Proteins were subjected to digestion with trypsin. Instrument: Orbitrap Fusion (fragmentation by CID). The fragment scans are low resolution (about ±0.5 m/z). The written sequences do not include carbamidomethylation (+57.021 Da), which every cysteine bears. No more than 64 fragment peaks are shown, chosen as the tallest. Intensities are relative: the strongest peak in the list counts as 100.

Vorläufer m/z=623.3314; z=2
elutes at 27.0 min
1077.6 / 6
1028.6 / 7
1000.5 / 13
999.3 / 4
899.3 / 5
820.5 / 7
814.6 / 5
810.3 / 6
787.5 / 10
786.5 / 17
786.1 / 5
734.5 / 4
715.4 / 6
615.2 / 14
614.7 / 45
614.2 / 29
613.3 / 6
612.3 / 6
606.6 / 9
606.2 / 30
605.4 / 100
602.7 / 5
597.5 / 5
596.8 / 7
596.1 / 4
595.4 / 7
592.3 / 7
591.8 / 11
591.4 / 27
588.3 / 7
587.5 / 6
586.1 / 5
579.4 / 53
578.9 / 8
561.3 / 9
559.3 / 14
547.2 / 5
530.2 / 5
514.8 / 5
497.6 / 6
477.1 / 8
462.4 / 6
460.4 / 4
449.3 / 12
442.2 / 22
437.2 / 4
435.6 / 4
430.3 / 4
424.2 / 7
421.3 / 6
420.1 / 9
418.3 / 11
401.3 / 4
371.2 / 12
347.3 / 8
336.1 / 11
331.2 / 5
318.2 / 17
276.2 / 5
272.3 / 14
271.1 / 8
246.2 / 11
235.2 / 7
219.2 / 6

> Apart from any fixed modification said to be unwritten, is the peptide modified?
Yes (oxidation on M1).

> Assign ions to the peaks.
272.3 y2, 715.4 y6, 786.5 y7, 219.2 b2, 276.2 b3, 347.3 b4, 460.4 b5, 442.2 b5-H2O, 614.7 precursor-H2O^2, 787.5 y7 13C

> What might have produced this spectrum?
M(+15.99)AGAIAESVKPR [very high, 99%]